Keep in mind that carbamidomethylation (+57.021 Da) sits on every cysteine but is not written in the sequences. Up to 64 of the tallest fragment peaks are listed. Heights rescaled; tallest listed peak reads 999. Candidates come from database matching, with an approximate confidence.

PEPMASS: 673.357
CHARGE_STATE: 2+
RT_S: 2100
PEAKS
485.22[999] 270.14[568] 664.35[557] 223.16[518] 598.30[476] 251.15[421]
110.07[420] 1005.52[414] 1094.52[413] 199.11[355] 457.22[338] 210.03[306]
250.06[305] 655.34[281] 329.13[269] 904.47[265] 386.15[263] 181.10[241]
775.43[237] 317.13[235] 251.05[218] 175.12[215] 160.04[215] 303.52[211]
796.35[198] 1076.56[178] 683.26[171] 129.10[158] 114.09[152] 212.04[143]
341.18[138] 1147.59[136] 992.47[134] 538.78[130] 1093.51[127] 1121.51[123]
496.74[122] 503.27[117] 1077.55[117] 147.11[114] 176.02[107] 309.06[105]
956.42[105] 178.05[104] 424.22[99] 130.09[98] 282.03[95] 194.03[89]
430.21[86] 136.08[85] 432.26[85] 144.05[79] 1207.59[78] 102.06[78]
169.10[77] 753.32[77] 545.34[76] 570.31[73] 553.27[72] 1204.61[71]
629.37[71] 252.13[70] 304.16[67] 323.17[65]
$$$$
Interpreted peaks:
m/z 102.06: immonium E
m/z 114.09: a1
m/z 175.12: y1
m/z 181.10: b2-H2O
m/z 199.11: b2
m/z 252.13: b3-H2O
m/z 270.14: b3
m/z 304.16: y2
m/z 323.17: b4-H2O
m/z 341.18: b4
m/z 424.22: b5-H2O
m/z 432.26: y3
m/z 503.27: y8^2
m/z 538.78: y9^2
m/z 545.34: y4
m/z 553.27: b6-H2O
m/z 664.35: parent-H2O^2
m/z 775.43: y6
m/z 904.47: y7
m/z 1005.52: y8
m/z 1076.56: y9
m/z 1147.59: y10
m/z 1204.61: y11
Possible peptides:
#1 [+42.0106]-VGAATETELKER - 0.80
Neutral mass: 1344.699 Da

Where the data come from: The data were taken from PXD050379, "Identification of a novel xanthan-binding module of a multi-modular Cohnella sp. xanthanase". Species sampled: Cohnella sp. The sample: strain: 56 VKM B-36720; genome: JAZDQE000000000; material: culture supernatant (secretome); extract: in-gel tryptic digest. Enzyme: trypsin. Instrument and fragmentation method: Q Exactive HF, HCD.